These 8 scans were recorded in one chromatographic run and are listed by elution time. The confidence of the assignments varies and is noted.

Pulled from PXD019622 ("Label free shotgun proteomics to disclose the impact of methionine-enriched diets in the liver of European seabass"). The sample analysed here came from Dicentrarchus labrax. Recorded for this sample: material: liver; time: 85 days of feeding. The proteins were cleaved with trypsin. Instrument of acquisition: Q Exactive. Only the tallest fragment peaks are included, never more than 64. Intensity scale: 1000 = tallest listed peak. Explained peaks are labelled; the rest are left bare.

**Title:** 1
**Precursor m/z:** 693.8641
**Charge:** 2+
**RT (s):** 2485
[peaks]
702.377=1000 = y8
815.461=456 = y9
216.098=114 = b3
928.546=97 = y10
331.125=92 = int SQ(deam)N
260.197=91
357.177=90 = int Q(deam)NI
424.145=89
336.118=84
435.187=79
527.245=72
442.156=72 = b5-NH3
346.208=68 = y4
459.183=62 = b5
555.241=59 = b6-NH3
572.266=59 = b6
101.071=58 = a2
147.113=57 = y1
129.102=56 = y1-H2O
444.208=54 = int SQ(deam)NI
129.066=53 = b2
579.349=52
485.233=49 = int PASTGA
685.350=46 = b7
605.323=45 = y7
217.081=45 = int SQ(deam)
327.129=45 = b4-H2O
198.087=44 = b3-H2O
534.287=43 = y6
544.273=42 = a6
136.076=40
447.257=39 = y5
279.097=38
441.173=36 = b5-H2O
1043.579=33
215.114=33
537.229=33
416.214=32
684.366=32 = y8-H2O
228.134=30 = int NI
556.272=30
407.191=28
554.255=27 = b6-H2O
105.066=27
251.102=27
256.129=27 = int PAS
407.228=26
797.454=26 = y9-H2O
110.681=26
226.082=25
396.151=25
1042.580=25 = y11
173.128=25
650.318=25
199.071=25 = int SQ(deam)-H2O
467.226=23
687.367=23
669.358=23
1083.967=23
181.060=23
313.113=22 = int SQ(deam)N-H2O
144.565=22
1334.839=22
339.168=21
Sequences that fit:
1. GASQ(deam)NIIPASTGAAK [65%]
2. GASQN(deam)IIPASTGAAK [30%]

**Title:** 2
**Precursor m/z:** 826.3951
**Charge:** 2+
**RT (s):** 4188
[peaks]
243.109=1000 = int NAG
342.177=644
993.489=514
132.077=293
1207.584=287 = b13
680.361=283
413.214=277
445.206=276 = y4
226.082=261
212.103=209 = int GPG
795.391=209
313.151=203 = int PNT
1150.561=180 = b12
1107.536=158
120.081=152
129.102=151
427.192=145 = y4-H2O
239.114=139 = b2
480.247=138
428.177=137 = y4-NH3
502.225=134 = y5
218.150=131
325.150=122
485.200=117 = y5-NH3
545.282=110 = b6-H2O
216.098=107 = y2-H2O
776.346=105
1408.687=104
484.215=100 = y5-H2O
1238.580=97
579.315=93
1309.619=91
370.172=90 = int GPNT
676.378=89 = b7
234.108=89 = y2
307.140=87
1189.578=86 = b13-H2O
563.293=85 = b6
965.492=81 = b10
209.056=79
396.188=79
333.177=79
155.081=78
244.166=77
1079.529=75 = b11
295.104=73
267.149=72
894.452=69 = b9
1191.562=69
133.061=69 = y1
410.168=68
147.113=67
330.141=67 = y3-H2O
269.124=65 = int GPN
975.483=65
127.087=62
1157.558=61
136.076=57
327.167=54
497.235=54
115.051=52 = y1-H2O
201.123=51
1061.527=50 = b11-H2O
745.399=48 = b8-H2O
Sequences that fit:
1. HTGPGILSMANAGPNTN [99%]
Modified residues: none
Monoisotopic mass: 1650.7784 Da
Intensity explained: 45%

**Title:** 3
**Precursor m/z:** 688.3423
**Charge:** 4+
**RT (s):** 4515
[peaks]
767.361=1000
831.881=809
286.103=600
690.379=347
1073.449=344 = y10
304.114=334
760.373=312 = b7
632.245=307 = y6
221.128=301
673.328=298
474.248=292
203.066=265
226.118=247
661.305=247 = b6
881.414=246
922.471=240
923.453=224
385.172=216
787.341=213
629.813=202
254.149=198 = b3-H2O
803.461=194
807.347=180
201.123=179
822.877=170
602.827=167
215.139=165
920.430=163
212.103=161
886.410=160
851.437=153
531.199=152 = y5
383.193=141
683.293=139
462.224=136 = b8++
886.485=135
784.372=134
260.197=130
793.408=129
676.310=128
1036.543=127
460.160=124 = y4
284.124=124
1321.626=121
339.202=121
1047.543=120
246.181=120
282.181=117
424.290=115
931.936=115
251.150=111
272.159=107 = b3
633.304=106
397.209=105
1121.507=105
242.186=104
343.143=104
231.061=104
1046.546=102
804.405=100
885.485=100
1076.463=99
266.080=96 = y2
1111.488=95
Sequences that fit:
1. ALSDHHVYLEGTLLKPNMVTAGHSC(cam) [90%]
Modified residues: carbamidomethylation on C25
Monoisotopic mass: 2749.3316 Da
Intensity explained: 16%

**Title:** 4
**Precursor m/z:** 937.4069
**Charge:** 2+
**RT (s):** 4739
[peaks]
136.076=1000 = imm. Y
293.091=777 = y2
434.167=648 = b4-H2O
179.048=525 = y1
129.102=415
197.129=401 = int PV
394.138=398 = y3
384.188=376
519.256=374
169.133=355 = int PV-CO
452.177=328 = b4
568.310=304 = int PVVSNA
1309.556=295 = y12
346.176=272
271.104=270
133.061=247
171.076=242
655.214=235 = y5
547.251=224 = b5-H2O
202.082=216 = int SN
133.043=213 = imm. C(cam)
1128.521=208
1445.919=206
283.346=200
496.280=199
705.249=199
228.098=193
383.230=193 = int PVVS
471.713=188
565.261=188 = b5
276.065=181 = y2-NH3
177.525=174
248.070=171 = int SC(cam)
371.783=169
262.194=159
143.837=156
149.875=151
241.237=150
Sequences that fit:
1. YSNSLPVVSNASC(cam)TTNC(cam) [90%]
Modified residues: carbamidomethylation on C13 and carbamidomethylation on C17
Monoisotopic mass: 1872.7982 Da
Intensity explained: 59%

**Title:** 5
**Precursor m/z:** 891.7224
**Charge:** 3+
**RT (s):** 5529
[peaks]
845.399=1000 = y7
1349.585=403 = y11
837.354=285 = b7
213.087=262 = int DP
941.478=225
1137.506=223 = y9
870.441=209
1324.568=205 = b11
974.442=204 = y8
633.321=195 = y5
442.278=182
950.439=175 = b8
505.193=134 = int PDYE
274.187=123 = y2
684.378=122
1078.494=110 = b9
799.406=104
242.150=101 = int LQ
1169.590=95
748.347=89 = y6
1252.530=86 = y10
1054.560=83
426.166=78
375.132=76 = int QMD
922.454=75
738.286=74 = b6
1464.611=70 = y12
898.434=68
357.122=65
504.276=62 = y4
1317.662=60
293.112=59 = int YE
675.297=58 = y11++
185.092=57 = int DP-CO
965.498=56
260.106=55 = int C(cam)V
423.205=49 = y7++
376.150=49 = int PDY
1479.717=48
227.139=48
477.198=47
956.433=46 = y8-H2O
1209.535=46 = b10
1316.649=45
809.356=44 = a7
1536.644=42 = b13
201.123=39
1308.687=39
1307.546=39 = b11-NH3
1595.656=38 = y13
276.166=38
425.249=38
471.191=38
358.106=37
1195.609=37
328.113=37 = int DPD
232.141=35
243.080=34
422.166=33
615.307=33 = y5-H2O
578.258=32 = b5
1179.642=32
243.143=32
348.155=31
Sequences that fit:
1. KN(deam)GNYC(cam)VLQMDPDYEPDETEVR [60%]
2. KNGN(deam)YC(cam)VLQMDPDYEPDETEVR [35%]

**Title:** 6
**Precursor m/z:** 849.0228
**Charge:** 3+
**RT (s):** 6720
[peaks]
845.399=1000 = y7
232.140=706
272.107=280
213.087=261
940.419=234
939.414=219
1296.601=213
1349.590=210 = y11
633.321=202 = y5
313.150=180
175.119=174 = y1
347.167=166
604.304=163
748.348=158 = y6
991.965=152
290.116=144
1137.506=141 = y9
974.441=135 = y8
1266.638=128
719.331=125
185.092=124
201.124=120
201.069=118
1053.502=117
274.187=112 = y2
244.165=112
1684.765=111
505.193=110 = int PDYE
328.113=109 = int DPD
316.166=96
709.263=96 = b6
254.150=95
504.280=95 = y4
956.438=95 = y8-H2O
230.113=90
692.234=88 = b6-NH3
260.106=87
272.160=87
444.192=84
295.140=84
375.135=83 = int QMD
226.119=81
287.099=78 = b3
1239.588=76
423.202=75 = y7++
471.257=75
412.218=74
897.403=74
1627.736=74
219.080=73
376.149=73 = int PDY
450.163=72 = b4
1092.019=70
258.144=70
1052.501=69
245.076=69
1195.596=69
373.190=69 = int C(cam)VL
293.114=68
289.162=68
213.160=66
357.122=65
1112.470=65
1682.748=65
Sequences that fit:
1. N(deam)GNYC(cam)VLQMDPDYEPDETEVR [75%]
2. NGN(deam)YC(cam)VLQMDPDYEPDETEVR [20%]

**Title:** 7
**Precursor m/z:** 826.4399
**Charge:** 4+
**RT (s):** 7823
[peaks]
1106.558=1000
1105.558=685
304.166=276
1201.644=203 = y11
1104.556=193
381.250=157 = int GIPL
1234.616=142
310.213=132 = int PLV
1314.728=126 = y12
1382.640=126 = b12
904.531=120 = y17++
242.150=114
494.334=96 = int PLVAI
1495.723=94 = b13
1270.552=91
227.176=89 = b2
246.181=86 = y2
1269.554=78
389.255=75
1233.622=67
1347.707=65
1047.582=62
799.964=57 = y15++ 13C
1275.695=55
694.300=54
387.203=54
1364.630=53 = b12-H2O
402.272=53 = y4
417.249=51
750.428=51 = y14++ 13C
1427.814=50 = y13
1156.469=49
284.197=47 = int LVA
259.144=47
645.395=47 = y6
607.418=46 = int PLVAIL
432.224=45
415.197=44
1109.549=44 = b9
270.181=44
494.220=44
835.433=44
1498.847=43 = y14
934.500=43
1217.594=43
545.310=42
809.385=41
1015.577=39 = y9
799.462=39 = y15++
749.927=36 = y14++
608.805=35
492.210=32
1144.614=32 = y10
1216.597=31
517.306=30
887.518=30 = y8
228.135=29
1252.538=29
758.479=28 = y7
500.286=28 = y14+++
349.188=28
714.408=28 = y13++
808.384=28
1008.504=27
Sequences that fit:
1. LLSQLQHC(cam)EESGIPLVAILGEQELKDGVVK [90%]
Modified residues: carbamidomethylation on C8
Monoisotopic mass: 3301.7592 Da
Intensity explained: 34%

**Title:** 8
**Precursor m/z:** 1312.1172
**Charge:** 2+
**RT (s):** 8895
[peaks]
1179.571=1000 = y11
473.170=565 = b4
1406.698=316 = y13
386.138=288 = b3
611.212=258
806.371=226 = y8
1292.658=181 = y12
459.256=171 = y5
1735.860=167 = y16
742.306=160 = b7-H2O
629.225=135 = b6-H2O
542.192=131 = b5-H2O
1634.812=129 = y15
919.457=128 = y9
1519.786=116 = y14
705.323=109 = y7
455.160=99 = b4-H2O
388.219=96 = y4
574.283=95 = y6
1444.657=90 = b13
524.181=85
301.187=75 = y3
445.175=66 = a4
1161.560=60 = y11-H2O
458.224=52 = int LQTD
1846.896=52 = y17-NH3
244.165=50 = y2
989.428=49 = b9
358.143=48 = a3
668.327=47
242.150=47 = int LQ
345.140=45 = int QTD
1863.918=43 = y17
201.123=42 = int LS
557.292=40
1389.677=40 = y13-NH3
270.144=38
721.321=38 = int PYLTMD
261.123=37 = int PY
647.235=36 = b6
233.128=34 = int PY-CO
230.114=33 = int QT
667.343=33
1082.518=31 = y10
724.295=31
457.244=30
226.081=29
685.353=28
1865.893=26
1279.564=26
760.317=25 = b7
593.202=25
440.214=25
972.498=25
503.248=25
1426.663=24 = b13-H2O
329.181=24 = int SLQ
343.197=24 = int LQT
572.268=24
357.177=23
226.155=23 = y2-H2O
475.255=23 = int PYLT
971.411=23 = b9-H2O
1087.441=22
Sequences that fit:
1. C(pyrocam)ELSSSLQTDINLPYLTMDASGPK [70%]
2. something unlisted [30%]